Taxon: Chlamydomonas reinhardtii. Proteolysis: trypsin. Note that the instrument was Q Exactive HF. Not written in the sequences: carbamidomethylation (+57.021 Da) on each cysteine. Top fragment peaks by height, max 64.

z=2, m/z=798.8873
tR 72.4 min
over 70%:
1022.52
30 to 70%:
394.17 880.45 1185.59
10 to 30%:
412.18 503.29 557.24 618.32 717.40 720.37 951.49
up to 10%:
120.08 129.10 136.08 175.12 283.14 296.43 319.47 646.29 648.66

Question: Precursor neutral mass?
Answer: 1595.760 Da, the result of (m/z minus 1.00728) times 2.

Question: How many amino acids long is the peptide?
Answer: 15 amino acid residues.

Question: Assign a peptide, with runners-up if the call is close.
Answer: [Gln->pyro-Glu]-QGAATYAAYVDNLTR, confident, 99%

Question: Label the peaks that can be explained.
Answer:
imm(Y): 136.08
y1: 175.12
b5-H2O: 394.17
b5: 412.18
y4: 503.29
b6-H2O: 557.24
y5: 618.32
b7: 646.29
y6: 717.40
y7: 880.45
y8: 951.49
y9: 1022.52
y10: 1185.59

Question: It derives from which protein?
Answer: tRNA ligase phosphodiesterase domain-containing protein (CHLRE_07g352800v5, A0A2K3DLH3), residues 632 to 646.